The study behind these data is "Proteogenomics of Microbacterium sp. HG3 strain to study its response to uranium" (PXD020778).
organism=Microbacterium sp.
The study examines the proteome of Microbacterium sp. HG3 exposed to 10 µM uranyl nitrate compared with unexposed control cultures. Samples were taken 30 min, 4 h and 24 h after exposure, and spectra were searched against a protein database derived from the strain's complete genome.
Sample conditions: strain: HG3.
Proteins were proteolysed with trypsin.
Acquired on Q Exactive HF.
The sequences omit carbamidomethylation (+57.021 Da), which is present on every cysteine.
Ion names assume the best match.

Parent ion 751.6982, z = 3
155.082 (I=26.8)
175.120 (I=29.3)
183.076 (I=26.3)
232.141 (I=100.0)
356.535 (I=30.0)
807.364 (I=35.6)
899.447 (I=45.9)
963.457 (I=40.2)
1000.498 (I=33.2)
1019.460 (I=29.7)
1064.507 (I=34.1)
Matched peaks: 175.12 [y1 +R], 232.14 [y2 +G], 807.36 [y7], 963.46 [y9 +GV], 1064.51 [y10 +T], 1019.46 [b10], 183.08 [b2-H2O]
Best candidate: EAGFEVTDVAAVTGVAEM(ox)LDGR
ID confidence: strong, 90%
Also possible: none close
Chemical formula: C95H153N25O36S; Mass error: +4.3 ppm; Intensity explained: 68%; Bonds covered: 6 of 21; Measured neutral mass: 2252.073 Da